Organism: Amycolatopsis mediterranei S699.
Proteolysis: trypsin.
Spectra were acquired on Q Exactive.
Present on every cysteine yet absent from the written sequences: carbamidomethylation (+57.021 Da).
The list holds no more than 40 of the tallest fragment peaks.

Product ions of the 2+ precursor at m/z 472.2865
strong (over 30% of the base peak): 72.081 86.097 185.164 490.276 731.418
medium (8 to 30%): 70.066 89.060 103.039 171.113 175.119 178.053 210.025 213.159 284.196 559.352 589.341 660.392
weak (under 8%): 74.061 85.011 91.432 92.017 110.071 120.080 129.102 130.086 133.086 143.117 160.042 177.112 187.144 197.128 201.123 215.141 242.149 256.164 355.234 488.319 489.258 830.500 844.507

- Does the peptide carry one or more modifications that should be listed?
  No modifications to list.

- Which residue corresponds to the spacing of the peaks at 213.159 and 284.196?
  Gap of 71.037 observed, consistent with residue mass 71.037 for alanine (A).

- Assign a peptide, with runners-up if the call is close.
  VLAAVPFAR (90%)

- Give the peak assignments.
  P immonium = 70.066 | V immonium = 72.081 | L/I immonium = 86.097 | F immonium = 120.080 | internal AV-CO = 143.117 | internal AV = 171.113 | y_1 = 175.119 | a_2 = 185.164 | internal VP = 197.128 | b_2 = 213.159 | internal AAV = 242.149 | internal LAA = 256.164 | b_3 = 284.196 | b_4 = 355.234 | y_4 = 490.276 | y_5 = 589.341 | y_7 = 731.418 | y_8 = 844.507

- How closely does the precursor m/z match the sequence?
  Theoretical m/z = 472.2898, thus error = -7.0 ppm.

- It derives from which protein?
  6-deoxyerythronolide-B synthase (RAM_03155, A0A9R0NR57), residues 4671 to 4679.

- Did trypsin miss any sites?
  There are none.